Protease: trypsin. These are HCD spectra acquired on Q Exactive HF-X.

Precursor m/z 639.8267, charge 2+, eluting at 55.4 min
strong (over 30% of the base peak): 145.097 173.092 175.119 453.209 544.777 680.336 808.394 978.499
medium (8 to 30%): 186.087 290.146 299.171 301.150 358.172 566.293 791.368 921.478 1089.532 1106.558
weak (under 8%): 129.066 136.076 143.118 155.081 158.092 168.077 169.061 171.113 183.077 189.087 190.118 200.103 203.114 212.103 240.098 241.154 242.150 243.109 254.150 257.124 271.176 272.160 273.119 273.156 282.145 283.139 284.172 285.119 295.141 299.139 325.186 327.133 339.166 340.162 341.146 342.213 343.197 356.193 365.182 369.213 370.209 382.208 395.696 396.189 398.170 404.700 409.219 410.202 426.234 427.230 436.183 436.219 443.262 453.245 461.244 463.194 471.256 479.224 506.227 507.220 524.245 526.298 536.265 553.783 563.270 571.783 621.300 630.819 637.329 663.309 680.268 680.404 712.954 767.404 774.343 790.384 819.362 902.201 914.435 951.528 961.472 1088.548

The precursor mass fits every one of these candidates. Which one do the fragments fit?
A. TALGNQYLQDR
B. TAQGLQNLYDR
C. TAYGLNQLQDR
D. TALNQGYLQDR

The answer is B, TAQGLQNLYDR.

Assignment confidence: confident
Assigned peaks:
- 978.499: y8
- 544.777: y9-H2O++
- 808.394: y6
- 145.097: a2
- 680.336: y5
- 175.119: y1
- 453.209: y3
- 173.092: b2
- 1106.558: y9
- 921.478: y7
- 1089.532: y9-NH3
- 566.293: y4
- 290.146: y2
- 791.368: y6-NH3
- 299.171: int(QGL)
- 358.172: b4
- 186.087: int(QG)
- 301.150: b3
- 200.103: int(AQ)
- 553.783: y9++
- 663.309: y5-NH3
- 136.076: immonium Y
- 790.384: y6-H2O
- 961.472: y8-NH3
- 340.162: b4-H2O
- 443.262: a5
- 257.124: int(AQG)
- 283.139: b3-H2O
- 453.245: b5-H2O
- 630.819: precursor-H2O++
- 242.150: int(LQ)
- 471.256: b5
- 158.092: y1-NH3
- 243.109: int(QN)
- 404.700: y6++
- 273.119: y2-NH3
- 1088.548: y9-H2O
- 356.193: int(LQN)
- 155.081: b2-H2O
- 395.696: y6-H2O++
- 341.146: b4-NH3
- 436.183: y3-NH3
- 427.230: int(QGLQ)
- 370.209: int(AQGL)
- 396.189: y6-NH3++
- 171.113: int(GL)
- 506.227: int(NLYD)
- 143.118: int(GL-CO)
- 273.156: a3
- 461.244: y7++